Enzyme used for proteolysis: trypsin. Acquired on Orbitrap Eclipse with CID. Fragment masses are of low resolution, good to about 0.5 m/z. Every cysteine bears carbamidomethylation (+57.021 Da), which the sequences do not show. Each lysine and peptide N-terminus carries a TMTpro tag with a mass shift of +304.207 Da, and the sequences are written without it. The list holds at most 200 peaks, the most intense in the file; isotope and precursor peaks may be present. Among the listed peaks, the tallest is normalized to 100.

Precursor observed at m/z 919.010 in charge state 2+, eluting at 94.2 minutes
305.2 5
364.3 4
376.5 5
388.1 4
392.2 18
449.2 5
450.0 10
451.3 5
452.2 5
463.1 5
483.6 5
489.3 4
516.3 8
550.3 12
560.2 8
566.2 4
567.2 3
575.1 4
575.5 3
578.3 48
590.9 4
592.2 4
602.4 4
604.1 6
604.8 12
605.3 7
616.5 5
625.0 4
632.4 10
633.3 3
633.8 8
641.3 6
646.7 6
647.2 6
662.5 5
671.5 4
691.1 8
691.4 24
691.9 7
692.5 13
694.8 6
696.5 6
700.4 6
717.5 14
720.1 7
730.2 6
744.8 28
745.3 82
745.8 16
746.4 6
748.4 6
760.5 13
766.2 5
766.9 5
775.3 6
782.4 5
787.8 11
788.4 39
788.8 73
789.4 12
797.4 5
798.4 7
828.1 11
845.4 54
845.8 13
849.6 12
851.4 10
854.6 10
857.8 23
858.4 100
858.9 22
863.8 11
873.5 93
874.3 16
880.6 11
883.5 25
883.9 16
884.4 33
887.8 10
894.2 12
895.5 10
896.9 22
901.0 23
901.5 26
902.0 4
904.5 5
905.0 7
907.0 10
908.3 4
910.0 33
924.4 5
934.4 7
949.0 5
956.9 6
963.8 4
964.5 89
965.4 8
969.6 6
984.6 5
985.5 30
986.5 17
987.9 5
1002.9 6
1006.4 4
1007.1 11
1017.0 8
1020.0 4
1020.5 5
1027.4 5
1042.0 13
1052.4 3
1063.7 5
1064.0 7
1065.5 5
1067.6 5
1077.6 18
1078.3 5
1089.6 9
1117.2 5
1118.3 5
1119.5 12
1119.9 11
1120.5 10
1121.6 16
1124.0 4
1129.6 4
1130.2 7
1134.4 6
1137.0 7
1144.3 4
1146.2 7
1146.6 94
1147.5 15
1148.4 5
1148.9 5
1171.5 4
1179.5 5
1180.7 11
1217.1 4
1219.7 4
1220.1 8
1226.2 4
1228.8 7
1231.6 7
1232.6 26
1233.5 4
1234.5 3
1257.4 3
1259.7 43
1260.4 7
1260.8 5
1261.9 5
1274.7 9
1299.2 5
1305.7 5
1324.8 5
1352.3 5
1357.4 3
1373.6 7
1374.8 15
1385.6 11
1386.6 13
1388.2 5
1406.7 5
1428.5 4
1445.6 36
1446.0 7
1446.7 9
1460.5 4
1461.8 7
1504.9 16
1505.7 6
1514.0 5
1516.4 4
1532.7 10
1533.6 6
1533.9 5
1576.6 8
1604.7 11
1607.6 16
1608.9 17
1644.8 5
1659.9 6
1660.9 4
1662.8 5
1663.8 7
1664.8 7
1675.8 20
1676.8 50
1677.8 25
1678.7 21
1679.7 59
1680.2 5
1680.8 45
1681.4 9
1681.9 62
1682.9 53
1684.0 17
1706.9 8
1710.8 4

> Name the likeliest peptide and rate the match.
SWIGTDIQSLVSAR (firm)

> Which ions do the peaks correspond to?
1146.6 y11, 873.5 y8, 964.5 b6, 578.3 b2, 1259.7 y12, 1445.6 y13, 910.0 precursor-H2O 2+, 691.4 b3, 1077.6 b7, 392.2 b1, 874.3 y8 13C, 1504.9 b11, 1147.5 y11 13C, 760.5 y7, 849.6 b5, 550.3 a2, 632.4 y6, 1089.6 y10, 1274.7 b9-H2O, 965.4 b6 13C, 560.2 b2-H2O, 1663.8 b13 13C, 748.4 b4, 1505.7 b11 13C, 1662.8 b13, 1644.8 b13-H2O, 1129.6 y11-NH3, 633.3 y6 13C

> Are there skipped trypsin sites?
None present.

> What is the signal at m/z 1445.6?
The peak at m/z 1445.6 is assigned to y13, which represents the last 13 residues (WIGTDIQSLVSAR), charge 1+.

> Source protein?
Polyphosphate glucokinase (KY5_5180, A0A291QF66), residues 82 to 95.

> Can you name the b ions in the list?
b1, b2, b3, b4, b5, b6, b7, b11 and b13.